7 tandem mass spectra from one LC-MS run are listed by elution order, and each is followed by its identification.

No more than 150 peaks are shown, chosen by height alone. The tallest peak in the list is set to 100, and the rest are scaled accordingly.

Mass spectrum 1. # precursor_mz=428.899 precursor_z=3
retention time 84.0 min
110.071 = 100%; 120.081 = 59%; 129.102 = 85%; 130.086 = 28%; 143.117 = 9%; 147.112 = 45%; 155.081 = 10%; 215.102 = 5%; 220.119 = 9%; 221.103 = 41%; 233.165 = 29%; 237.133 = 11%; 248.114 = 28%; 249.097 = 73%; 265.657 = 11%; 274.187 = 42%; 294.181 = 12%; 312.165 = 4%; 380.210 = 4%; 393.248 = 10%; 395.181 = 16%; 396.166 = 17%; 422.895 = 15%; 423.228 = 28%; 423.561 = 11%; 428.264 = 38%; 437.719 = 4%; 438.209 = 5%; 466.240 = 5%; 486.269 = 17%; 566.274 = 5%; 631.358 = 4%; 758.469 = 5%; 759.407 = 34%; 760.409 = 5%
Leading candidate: QHFLGATHVFK
ID confidence: firm, 99%
Monoisotopic mass: 1283.6775 Da | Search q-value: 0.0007 | Observed mass: 1283.675 Da
Peaks accounted for: 147.112 [y1]; 294.181 [y2]; 393.248 [y3]; 265.657 [y4^2]; 631.358 [y5]; 759.407 [y7]; 380.210 [y7^2]; 129.102 [y1-H2O]; 130.086 [y1-NH3]; 248.114 [b2-H2O]; 249.097 [b2-NH3]; 395.181 [b3-H2O]; 396.166 [b3-NH3]; 566.274 [b5-NH3]; 437.719 [b8-H2O^2]; 438.209 [b8-NH3^2]; 422.895 [precursor-H2O^3]; 237.133 [internal HV]; 110.071 [immonium H]; 120.081 [immonium F]; 760.409 [y7+i]

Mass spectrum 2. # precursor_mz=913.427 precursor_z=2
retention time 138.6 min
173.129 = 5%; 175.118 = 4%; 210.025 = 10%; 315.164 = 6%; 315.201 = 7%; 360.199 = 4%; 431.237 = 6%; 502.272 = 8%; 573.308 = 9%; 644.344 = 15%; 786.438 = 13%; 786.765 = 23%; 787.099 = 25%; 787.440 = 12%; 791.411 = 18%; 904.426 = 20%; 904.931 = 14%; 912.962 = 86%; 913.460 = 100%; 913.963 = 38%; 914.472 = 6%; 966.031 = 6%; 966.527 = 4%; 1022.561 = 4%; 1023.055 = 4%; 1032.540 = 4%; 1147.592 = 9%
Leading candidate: QGYDSQDQLFAAAAGQR
ID confidence: firm, 99%
Monoisotopic mass: 1824.8391 Da | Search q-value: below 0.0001 | Observed mass: 1824.839 Da
Peaks accounted for: 175.118 [y1]; 360.199 [y3]; 431.237 [y4]; 502.272 [y5]; 573.308 [y6]; 644.344 [y7]; 791.411 [y8]; 1147.592 [y11]; 904.426 [precursor-H2O^2]; 904.931 [precursor-H2O^2+i]

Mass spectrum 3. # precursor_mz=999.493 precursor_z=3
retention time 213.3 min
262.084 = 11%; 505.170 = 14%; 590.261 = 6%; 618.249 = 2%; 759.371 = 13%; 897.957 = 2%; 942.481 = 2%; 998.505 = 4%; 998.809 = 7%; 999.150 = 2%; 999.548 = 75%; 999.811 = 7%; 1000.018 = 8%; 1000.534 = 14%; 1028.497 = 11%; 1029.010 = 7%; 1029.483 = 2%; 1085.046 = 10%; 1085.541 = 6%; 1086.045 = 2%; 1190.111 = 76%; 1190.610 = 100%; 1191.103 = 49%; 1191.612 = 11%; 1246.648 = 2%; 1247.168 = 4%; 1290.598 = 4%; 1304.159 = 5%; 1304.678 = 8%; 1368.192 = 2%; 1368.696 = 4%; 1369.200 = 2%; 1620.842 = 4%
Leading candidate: TC(cam)QDLPIIFDVTHALQNRDPSGAASGGR
ID confidence: good, 90%
Monoisotopic mass: 2995.4570 Da | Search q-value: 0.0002 | Observed mass: 2995.457 Da
Peaks accounted for: 759.371 [y9]; 1028.497 [y20^2]; 1085.046 [y21^2]; 1190.111 [y23^2]; 1246.648 [y24^2]; 1304.159 [y25^2]; 1368.192 [y26^2]; 262.084 [b2]; 505.170 [b4]; 618.249 [b5]; 590.261 [a5]; 1085.541 [y21^2+i]; 1086.045 [y21^2+2i]; 1190.610 [y23^2+i]; 1191.103 [y23^2+2i]; 1191.612 [y23^2+3i]; 1368.696 [y26^2+i]; 1369.200 [y26^2+2i]

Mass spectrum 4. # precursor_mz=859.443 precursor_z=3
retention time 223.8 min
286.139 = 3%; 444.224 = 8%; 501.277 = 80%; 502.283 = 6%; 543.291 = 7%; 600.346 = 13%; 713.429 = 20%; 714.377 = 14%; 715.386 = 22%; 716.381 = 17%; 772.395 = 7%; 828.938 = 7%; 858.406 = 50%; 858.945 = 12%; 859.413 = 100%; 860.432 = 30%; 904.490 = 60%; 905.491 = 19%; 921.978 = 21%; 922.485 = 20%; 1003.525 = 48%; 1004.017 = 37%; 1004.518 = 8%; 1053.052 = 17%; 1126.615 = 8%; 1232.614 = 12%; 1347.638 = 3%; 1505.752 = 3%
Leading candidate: LGDWVYSVLC(cam)EKGDQLLVPAGTR
ID confidence: good, 90%
Monoisotopic mass: 2575.3105 Da | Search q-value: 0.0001 | Observed mass: 2575.307 Da
Peaks accounted for: 501.277 [y5]; 600.346 [y6]; 713.429 [y7]; 1126.615 [y11]; 772.395 [y14^2]; 828.938 [y15^2]; 921.978 [y17^2]; 1003.525 [y18^2]; 1053.052 [y19^2]; 286.139 [b3]; 502.283 [y5+i]; 922.485 [y17^2+i]

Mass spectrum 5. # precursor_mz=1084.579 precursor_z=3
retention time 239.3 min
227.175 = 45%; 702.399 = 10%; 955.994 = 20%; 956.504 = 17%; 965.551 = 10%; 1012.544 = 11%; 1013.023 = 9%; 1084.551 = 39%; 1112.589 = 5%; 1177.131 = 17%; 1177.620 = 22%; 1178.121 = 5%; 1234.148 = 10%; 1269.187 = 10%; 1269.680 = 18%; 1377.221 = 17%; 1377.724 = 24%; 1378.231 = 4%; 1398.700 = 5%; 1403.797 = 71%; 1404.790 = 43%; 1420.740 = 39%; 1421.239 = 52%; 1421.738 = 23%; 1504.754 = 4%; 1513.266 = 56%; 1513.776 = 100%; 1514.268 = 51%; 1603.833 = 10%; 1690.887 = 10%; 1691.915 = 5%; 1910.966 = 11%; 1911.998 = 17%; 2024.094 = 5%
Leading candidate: IIGQSSEAIESILGYSAEPELVHRDNLVLV
ID confidence: good, 90%
Monoisotopic mass: 3250.7085 Da | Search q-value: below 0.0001 | Observed mass: 3250.715 Da
Peaks accounted for: 965.551 [y8]; 1403.797 [y12]; 702.399 [y12^2]; 1690.887 [y15]; 1910.966 [y17]; 955.994 [y17^2]; 2024.094 [y18]; 1012.544 [y18^2]; 1112.589 [y20^2]; 1177.131 [y21^2]; 1269.187 [y23^2]; 1377.221 [y25^2]; 1420.740 [y26^2]; 1513.266 [y28^2]; 227.175 [b2]; 1504.754 [y28-NH3^2]; 956.504 [y17^2+i]; 1269.680 [y23^2+i]; 1377.724 [y25^2+i]; 1378.231 [y25^2+2i]; 1404.790 [y12+i]; 1421.239 [y26^2+i]; 1421.738 [y26^2+2i]; 1513.776 [y28^2+i]; 1514.268 [y28^2+2i]

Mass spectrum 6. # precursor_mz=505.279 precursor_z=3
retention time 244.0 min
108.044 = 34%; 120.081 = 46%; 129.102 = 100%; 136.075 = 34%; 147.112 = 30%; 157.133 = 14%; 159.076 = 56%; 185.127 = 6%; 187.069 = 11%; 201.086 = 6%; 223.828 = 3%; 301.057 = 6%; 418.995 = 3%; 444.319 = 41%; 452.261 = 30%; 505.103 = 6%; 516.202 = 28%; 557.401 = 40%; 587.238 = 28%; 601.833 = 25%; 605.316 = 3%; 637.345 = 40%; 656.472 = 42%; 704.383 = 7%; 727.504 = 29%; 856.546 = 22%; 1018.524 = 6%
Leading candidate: DASNQAAEAVLALLK
ID confidence: firm, 99%
Monoisotopic mass: 1512.8148 Da | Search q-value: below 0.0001 | Observed mass: 1512.815 Da
Peaks accounted for: 147.112 [y1]; 444.319 [y4]; 557.401 [y5]; 656.472 [y6]; 727.504 [y7]; 856.546 [y8]; 187.069 [b2]; 516.202 [b5]; 587.238 [b6]; 129.102 [y1-H2O]; 159.076 [a2]; 157.133 [internal LA-CO]; 185.127 [internal LA]; 201.086 [internal AE]

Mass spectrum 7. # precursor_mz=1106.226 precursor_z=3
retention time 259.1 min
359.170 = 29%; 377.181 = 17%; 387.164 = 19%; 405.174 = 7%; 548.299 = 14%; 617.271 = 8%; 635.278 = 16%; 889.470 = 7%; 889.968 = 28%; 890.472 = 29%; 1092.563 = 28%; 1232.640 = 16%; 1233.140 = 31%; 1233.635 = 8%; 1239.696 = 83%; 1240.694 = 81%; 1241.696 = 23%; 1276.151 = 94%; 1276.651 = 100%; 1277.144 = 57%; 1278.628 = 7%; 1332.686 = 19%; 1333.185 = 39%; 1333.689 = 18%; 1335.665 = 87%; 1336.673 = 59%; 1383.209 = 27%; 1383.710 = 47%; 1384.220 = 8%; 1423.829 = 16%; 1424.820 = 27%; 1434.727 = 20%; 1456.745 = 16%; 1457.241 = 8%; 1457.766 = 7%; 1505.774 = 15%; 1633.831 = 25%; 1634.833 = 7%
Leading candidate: EAGFFTISGNLATQFVQAVGWAMASAIKGDTK
ID confidence: good, 90%
Monoisotopic mass: 3315.6598 Da | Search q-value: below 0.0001 | Observed mass: 3315.656 Da
Peaks accounted for: 548.299 [y5]; 1092.563 [y11]; 1278.628 [y12]; 1335.665 [y13]; 1434.727 [y14]; 1505.774 [y15]; 1633.831 [y16]; 1232.640 [y24^2]; 1276.151 [y25^2]; 1332.686 [y26^2]; 1383.209 [y27^2]; 1456.745 [y28^2]; 405.174 [b4]; 387.164 [b4-H2O]; 635.278 [b6-H2O]; 377.181 [a4]; 1233.140 [y24^2+i]; 1233.635 [y24^2+2i]; 1276.651 [y25^2+i]; 1277.144 [y25^2+2i]; 1333.185 [y26^2+i]; 1333.689 [y26^2+2i]; 1336.673 [y13+i]; 1383.710 [y27^2+i]; 1384.220 [y27^2+2i]; 1457.241 [y28^2+i]; 1634.833 [y16+i]

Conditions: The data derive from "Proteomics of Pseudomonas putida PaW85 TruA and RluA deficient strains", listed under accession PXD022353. Source organism: Pseudomonas putida KT2440. Recorded for this sample: strain: PaW85 (KT2440 isogenic); material: whole cells; genotype: truA deletion; medium: M9 glucose + casamino acids; time: mid-log phase. The protease used was trypsin. The spectra were recorded on LTQ Orbitrap XL.